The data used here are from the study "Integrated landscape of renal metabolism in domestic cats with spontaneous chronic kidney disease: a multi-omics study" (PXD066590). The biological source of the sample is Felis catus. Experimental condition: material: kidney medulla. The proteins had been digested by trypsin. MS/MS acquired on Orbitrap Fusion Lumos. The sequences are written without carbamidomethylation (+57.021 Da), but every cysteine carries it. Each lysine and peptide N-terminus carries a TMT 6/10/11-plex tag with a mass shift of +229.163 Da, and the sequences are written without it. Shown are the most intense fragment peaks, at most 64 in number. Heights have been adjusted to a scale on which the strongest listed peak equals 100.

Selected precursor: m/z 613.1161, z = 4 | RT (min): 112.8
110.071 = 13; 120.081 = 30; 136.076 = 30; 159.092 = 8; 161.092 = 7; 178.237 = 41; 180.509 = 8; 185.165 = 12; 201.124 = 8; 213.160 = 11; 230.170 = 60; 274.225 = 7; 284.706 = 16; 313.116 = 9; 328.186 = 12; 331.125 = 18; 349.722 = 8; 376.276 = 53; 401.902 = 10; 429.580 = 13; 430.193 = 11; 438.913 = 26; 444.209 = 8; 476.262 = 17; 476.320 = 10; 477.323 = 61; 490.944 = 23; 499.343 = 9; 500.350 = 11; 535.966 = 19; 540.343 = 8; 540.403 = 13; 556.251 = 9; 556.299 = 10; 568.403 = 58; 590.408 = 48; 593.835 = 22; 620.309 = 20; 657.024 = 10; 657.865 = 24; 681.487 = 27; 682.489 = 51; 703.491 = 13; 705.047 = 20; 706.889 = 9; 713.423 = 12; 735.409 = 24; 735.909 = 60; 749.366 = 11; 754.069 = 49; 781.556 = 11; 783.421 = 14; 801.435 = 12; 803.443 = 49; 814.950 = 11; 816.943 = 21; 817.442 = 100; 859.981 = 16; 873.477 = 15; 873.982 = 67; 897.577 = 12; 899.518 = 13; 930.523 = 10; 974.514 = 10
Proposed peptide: HEFGKEQVGYLLLTK (99%)
Modified residues: only the fixed ones
Theoretical neutral mass: 2448.4349 Da
Precursor mass error: +0.2 ppm
Intensity explained: 45%
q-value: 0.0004
Measured neutral mass: 2448.435 Da
Order not fixed by the main ion series: H1-E6, V8-G9
Peak annotations: b10^2 (817.442), b11^2 (873.982), y2 (477.323), b9^2 (735.909), whole tag (230.170), y1 (376.276), y3 (590.408), imm. F (120.081), imm. Y (136.076), b7^3 (438.913), b7^2 (657.865), b9^3 (490.944), b6^2 (593.835), imm. H (110.071), y4 (703.491), b12^2 (930.523)